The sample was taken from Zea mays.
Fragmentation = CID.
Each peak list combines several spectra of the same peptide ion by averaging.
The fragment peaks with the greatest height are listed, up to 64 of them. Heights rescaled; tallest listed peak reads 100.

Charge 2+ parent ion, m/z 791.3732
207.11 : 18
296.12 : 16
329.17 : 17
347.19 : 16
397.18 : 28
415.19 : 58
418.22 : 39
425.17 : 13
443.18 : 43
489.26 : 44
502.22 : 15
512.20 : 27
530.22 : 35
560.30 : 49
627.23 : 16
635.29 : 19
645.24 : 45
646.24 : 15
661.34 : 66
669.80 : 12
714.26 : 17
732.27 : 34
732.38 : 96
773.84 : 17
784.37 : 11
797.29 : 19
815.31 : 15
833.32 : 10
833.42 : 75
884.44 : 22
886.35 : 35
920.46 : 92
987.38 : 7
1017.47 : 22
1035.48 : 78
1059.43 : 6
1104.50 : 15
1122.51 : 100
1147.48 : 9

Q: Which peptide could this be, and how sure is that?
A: QPSFSDSTATAAAEAK (prob. 99%)

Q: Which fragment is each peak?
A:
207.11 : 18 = none
296.12 : 16 = b3-NH3
329.17 : 17 = y3-H2O
347.19 : 16 = y3
397.18 : 28 = none
415.19 : 58 = none
418.22 : 39 = y4
425.17 : 13 = none
443.18 : 43 = b4-NH3
489.26 : 44 = y5
502.22 : 15 = none
512.20 : 27 = none
530.22 : 35 = b5-NH3
560.30 : 49 = y6
627.23 : 16 = none
635.29 : 19 = y13++
645.24 : 45 = b6-NH3
646.24 : 15 = b6-NH3 iso1
661.34 : 66 = y7
669.80 : 12 = y14-H2O++
714.26 : 17 = none
732.27 : 34 = b7-NH3
732.38 : 96 = y8
773.84 : 17 = none
784.37 : 11 = none
797.29 : 19 = none
815.31 : 15 = none
833.32 : 10 = b8-NH3
833.42 : 75 = y9
884.44 : 22 = none
886.35 : 35 = none
920.46 : 92 = y10
987.38 : 7 = none
1017.47 : 22 = y11-H2O
1035.48 : 78 = y11
1059.43 : 6 = none
1104.50 : 15 = y12-H2O
1122.51 : 100 = y12
1147.48 : 9 = b12-NH3